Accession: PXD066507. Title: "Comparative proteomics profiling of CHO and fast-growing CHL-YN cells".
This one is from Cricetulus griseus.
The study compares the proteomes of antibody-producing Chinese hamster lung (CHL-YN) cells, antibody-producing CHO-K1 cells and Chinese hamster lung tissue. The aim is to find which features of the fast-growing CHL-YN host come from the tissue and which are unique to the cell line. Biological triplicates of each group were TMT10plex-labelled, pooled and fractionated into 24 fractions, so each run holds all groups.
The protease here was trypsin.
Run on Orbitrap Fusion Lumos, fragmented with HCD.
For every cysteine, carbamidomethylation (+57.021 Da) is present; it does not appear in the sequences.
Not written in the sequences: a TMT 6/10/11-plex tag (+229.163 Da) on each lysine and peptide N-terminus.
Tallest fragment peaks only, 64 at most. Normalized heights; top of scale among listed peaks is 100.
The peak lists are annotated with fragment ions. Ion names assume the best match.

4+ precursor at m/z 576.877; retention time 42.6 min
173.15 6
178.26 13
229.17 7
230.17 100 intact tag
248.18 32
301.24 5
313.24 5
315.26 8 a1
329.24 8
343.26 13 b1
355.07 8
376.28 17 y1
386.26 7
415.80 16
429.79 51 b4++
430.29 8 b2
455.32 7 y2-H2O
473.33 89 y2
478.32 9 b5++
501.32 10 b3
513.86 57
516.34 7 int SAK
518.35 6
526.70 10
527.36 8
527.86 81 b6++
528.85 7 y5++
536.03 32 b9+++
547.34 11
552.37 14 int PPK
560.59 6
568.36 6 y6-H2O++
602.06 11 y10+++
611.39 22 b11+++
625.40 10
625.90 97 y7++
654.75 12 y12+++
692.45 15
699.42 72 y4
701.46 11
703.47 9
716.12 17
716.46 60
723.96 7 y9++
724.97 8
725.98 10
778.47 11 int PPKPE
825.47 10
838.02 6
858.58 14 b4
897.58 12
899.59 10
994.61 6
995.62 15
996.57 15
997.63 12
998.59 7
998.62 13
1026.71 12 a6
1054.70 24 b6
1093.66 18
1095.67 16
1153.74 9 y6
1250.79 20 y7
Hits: {"LSAKPVPPKPEPK": "99%"}
Mods: only the fixed ones
Monoisotopic mass: 2303.4752 Da
Explained intensity: 61%
Bonds covered: 11 of 12
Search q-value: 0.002
Order taken from the database: P10-E11